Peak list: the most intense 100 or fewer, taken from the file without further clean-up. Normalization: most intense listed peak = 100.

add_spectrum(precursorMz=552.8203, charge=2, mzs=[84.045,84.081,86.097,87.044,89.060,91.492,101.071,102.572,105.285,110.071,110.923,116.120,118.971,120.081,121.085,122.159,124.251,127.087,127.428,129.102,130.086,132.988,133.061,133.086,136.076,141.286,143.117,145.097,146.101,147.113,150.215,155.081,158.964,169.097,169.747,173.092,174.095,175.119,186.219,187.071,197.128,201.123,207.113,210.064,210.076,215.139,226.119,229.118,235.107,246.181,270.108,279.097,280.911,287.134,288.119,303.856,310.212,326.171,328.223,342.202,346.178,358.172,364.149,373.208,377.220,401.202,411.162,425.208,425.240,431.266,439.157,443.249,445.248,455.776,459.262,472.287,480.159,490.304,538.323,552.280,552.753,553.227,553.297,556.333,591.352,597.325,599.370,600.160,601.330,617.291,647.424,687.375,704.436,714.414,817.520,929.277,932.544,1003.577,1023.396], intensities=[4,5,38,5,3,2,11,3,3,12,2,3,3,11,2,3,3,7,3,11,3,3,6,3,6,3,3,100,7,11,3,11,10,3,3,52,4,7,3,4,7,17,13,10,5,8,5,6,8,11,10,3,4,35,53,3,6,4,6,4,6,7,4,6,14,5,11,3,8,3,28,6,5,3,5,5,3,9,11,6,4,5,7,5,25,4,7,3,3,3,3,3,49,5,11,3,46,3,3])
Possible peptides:
1. TADILTLMVK [99%]
Modifications: none; Bonds covered: 9 of 9; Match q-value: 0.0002; From protein: ABC uptake transporter, substrate-binding protein (NVIE_028050, A0A060HUG7); Species: Nitrososphaera viennensis
Labelled peaks: {"84.081": "immonium K-NH3", "86.097": "immonium L/I", "129.102": "y1-H2O", "130.086": "y1-NH3", "145.097": "a2", "146.101": "a2 13C", "147.113": "y1", "155.081": "b2-H2O", "173.092": "b2", "174.095": "b2 13C", "187.071": "internal-AD", "197.128": "internal-LT-H2O", "201.123": "internal-DI-CO", "215.139": "internal-LT", "229.118": "internal-DI", "246.181": "y2", "270.108": "b3-H2O", "288.119": "b3", "310.212": "internal-ILT-H2O", "328.223": "internal-ILT", "342.202": "internal-DIL", "346.178": "internal-TLM", "373.208": "a4", "377.220": "y3", "401.202": "b4", "443.249": "internal-DILT", "445.248": "internal-TLMV", "459.262": "internal-LTLM", "490.304": "y4", "591.352": "y5", "597.325": "b6-H2O", "704.436": "y6", "817.520": "y7", "932.544": "y8", "1003.577": "y9"}

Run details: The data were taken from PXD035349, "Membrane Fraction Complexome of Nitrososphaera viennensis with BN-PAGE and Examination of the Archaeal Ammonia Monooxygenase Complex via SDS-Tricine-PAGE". Derived from Nitrososphaera viennensis EN76. Sample details: strain: EN76; material: membrane fraction; medium: freshwater medium with ammonium chloride and pyruvate; setting: continuous bioreactor culture; extract: n-dodecyl-beta-D-maltoside solubilised membrane proteins, gel bands. The proteins underwent trypsin digestion. MS/MS acquired on Q Exactive HF. The peak lists were processed by MaxQuant, which moves fragments of known charge to their 1+ m/z.